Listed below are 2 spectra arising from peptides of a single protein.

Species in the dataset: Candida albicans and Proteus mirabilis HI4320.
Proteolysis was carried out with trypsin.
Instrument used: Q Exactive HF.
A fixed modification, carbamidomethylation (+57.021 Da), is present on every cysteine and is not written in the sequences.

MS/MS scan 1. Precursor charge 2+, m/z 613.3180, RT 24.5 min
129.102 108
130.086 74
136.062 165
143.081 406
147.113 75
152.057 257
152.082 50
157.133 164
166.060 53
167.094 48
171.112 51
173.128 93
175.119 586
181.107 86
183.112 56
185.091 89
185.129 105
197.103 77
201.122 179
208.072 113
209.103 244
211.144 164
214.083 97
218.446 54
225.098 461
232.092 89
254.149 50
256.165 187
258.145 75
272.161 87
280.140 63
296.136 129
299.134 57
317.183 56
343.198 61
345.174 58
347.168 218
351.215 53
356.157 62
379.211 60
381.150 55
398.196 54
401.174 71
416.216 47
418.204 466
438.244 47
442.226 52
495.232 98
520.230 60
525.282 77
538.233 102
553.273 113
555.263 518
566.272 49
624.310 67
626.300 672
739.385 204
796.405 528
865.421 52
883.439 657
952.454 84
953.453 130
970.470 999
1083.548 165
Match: AALSSGLAHAGDR
Certainty: 99%
Explained peaks:
970.470: y(10)
626.300: y(6)
883.439: y(9)
175.119: y(1)
796.405: y(8)
555.263: y(5)
418.204: y(4)
143.081: b(2)
209.103: internal AH
347.168: y(3)
739.385: y(7)
256.165: b(3)
201.122: internal LS
1083.548: y(11)
157.133: internal AL-CO
185.129: internal AL
538.233: y(5)-NH3
214.083: internal SSG-H2O
173.128: internal LS-CO
232.092: internal SSG
272.161: internal ALS
181.107: internal AH-CO
952.454: y(10)-H2O
258.145: internal SGL
401.174: y(4)-NH3
280.140: internal AHA
343.198: b(4)
379.211: internal GLAH
345.174: internal LSSG
183.112: internal LS-H2O
381.150: internal HAGD
865.421: y(9)-H2O
442.226: y(9)²⁺
171.112: internal GL
254.149: internal ALS-H2O

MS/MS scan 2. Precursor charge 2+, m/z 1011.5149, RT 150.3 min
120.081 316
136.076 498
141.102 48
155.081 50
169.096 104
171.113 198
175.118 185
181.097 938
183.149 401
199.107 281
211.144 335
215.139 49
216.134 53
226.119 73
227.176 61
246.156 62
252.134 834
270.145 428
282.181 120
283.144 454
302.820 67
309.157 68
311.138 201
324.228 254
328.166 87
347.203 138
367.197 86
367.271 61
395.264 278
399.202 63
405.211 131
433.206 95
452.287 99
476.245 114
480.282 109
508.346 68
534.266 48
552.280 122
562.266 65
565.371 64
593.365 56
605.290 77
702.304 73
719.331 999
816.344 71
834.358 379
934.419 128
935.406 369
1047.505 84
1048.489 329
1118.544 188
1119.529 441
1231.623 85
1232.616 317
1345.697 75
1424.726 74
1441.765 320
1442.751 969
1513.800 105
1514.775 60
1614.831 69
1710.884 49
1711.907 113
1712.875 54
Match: YFPTAPILALTN[Deamidated]NEETAR
Certainty: 99%
Explained peaks:
719.331: y(6)
1442.751: y(13)
181.097: internal PT-H2O
252.134: internal PTA-H2O
136.076: imm(Y)
283.144: a(2)
1119.529: y(10)
270.145: internal PTA
183.149: internal PI-CO
834.358: y(7)
935.406: y(8)
211.144: internal PI
1048.489: y(9)
1232.616: y(11)
120.081: imm(F)
199.107: internal PT
395.264: internal APIL
324.228: internal PIL
311.138: b(2)
171.113: internal PT-CO
175.118: y(1)
347.203: y(3)
282.181: internal API
476.245: y(4)
480.282: internal PTAPI
169.096: internal AP
367.197: internal PTAP
605.290: y(5)
1345.697: y(12)
1424.726: y(13)-H2O
702.304: y(6)-NH3
816.344: y(7)-H2O
1614.831: y(15)
508.346: internal PILAL
562.266: b(5)-H2O
246.156: y(2)
227.176: internal IL
593.365: internal PTAPIL
215.139: internal LT
141.102: internal AP-CO

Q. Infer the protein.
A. Pyruvate kinase (pykF, B4EWN5, Proteus mirabilis).

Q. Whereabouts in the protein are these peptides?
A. YFPTAPILALTNNEETAR (390-407), AALSSGLAHAGDR (436-448).

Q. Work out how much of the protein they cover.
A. The covered part amounts to 31 of 470 residues (7%).